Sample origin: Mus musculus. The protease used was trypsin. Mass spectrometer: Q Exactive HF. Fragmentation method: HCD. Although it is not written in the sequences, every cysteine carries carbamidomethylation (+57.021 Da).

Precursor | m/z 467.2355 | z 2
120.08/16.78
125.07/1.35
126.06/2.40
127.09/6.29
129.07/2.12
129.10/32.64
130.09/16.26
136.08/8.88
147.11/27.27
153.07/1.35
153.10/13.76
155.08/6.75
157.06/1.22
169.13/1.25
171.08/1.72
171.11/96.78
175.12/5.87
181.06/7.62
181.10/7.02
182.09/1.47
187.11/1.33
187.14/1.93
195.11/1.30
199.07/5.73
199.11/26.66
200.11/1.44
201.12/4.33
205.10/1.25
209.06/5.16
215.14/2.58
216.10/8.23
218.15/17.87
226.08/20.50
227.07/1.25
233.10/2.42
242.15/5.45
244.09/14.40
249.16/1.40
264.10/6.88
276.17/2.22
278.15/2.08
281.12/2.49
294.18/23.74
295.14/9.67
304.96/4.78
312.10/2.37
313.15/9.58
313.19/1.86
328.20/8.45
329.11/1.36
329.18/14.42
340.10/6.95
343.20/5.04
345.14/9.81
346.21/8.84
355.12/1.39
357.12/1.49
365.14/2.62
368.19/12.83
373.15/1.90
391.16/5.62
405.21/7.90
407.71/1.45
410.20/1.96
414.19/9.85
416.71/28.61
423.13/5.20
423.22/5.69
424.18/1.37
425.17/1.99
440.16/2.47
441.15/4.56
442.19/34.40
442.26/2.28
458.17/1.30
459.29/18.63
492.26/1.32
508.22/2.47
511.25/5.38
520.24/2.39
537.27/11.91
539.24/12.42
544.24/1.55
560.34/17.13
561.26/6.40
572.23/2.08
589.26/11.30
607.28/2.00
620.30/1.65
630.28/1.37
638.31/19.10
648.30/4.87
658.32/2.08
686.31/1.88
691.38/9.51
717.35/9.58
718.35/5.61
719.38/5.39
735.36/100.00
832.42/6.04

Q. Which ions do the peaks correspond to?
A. 735.36 y6 | 171.11 a2 | 442.19 int. PTNE | 129.10 y1-H2O | 416.71 y7++ | 147.11 y1 | 199.11 b2 | 294.18 y2 | 638.31 y5 | 120.08 immonium F | 130.09 y1-NH3 | 368.19 y6++ | 539.24 int. PPTNE | 537.27 y4 | 345.14 int. TNE | 295.14 int. PTN-H2O | 313.15 int. PTN | 717.35 y6-H2O | 216.10 int. TN | 405.21 y3-H2O | 181.10 b2-H2O | 832.42 y7 | 423.22 y3 | 391.16 int. NEF | 511.25 b5 | 520.24 y4-NH3 | 276.17 y2-H2O | 278.15 b3-H2O | 410.20 int. PPTN | 686.31 int. PPTNEF | 620.30 y5-H2O | 407.71 y7-H2O++ | 195.11 int. PP

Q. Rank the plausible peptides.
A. TPPTNEFK (confidence 0.99)
Further peaks fit a co-eluting peptide: ENMTLQAK, 2+, precursor 467.73. Ions: 218.15 y2 | 244.09 b2 | 459.29 y4 | 560.34 y5 | 589.26 b5 | 691.38 y6